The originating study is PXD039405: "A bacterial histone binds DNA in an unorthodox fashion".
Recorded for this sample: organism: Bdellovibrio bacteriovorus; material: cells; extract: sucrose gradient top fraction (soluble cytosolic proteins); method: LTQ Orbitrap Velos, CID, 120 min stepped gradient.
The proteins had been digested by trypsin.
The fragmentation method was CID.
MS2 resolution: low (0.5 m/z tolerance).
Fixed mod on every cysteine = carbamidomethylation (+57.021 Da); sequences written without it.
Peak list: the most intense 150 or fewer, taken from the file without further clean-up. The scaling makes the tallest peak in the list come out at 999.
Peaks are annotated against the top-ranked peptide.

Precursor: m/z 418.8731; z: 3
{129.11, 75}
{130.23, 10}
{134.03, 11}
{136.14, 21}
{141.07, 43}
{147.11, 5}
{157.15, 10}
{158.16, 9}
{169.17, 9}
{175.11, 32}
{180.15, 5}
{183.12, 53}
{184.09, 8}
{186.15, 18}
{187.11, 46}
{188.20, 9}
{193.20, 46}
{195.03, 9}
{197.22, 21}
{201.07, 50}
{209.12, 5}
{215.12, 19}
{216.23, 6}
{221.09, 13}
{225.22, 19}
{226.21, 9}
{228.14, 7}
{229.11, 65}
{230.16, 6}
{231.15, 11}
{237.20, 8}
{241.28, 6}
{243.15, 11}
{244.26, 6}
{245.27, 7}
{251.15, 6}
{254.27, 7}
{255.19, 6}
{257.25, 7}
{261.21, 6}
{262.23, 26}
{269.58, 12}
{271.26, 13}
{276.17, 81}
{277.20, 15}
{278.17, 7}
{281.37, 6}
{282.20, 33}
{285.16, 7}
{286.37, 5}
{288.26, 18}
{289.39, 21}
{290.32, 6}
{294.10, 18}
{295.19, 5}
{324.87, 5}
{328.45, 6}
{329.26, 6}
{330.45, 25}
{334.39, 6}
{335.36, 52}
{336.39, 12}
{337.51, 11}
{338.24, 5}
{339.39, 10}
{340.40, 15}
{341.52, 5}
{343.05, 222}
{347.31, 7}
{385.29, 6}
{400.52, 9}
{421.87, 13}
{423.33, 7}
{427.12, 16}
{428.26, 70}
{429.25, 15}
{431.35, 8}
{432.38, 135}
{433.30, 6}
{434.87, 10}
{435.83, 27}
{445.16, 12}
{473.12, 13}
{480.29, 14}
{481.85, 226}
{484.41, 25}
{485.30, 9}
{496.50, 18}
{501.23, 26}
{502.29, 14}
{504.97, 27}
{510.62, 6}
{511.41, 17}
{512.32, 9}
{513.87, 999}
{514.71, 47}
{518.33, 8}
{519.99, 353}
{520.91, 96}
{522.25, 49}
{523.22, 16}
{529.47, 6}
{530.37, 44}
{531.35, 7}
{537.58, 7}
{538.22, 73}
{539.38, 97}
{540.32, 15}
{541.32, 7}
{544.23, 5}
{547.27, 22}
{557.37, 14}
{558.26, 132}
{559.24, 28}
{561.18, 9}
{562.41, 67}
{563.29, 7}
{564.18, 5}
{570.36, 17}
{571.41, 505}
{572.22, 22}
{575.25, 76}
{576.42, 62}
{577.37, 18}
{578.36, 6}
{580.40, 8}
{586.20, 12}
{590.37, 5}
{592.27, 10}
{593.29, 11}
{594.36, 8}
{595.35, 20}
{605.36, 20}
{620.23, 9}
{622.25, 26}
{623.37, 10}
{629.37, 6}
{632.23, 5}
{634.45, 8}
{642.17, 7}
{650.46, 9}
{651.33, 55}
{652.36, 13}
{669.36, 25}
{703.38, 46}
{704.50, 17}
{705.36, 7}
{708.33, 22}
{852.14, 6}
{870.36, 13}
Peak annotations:
ion	m/z
y8++	513.87
y9++	571.41
y8+++	343.05
y7++	432.38
a5	558.26
b2	229.11
y5++	335.36
a2	201.07
y4	522.25
y1	175.11
b7++	435.83
y5	669.36
b8++	484.41
Imm-Y	136.14
y4 iso1	523.22
Candidate peptides: {"LDYGHM[+15.9949]HPIR": "99%"}
PTMs: oxidation on M6; Chemical formula: C55H83N17O15S; Calculated mass: 1253.5975 Da; Precursor mass error: -0.0 ppm; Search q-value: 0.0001; Protein match: ABC-type dipeptide transport system, ATPase component (dppD, Q6MNM5); Measured neutral mass: 1253.597 Da; Order not fixed by the main ion series: G4-H5